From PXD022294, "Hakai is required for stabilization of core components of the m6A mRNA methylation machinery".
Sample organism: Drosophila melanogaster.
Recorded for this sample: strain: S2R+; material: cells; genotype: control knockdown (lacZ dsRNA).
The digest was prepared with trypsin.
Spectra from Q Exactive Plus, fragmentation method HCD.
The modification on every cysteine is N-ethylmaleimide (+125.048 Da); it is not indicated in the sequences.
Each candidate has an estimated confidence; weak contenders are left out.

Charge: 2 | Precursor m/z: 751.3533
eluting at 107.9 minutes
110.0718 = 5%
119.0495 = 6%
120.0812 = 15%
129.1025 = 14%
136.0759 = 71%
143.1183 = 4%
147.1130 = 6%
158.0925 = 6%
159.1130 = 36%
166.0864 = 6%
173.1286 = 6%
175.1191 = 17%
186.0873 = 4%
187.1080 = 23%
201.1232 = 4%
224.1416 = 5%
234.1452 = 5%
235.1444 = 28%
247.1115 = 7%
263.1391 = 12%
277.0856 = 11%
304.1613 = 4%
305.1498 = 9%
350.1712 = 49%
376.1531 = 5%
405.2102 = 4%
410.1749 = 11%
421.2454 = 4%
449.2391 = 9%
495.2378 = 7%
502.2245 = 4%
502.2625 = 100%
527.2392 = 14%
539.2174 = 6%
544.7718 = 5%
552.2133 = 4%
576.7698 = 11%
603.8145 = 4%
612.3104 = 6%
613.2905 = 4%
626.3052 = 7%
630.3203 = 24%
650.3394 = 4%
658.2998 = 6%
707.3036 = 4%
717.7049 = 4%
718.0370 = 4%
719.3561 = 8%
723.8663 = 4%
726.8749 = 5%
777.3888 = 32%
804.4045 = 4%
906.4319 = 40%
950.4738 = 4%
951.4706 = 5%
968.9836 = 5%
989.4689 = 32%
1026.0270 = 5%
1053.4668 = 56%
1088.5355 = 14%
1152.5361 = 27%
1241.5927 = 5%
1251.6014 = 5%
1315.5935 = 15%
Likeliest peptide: SVYVM[+15.9949]EFQPTER
Probability correct: 99%
Next best: none
Mods: oxidation on M5; Molecular formula: C66H100N16O22S; Monoisotopic mass: 1500.6919 Da; Mass error: +0.1 ppm; Intensity explained: 85%; Bonds covered: 10 of 11; Protein match: Gem-associated protein 5 (rig, Q86BY9); Taxon: Drosophila melanogaster; Order taken from the database: S1-V2
Interpreted peaks: 175.1191 is y1, 304.1613 is y2, 405.2102 is y3, 502.2625 is y4, 630.3203 is y5, 777.3888 is y6, 906.4319 is y7, 1053.4668 is y8, 527.2392 is y8 2+, 1152.5361 is y9, 576.7698 is y9 2+, 1315.5935 is y10, 658.2998 is y10 2+, 187.1080 is b2, 350.1712 is b3, 449.2391 is b4, 158.0925 is y1-NH3, 612.3104 is y5-H2O, 613.2905 is y5-NH3, 989.4689 is y8-CH4SO, 495.2378 is y8-CH4SO 2+, 1088.5355 is y9-CH4SO, 544.7718 is y9-CH4SO 2+, 1251.6014 is y10-CH4SO, 626.3052 is y10-CH4SO 2+, 707.3036 is b6-H2O, 159.1130 is a2, 421.2454 is a4, 719.3561 is p-CH4SO 2+, 235.1444 is internal-VY-CO, 247.1115 is internal-VM[+15.9949], 263.1391 is internal-VY, 277.0856 is internal-M[+15.9949]E, 376.1531 is internal-VM[+15.9949]E, 410.1749 is internal-YVM[+15.9949], 539.2174 is internal-YVM[+15.9949]E, 552.2133 is internal-M[+15.9949]EFQ, 120.0812 is imm F, 136.0759 is imm Y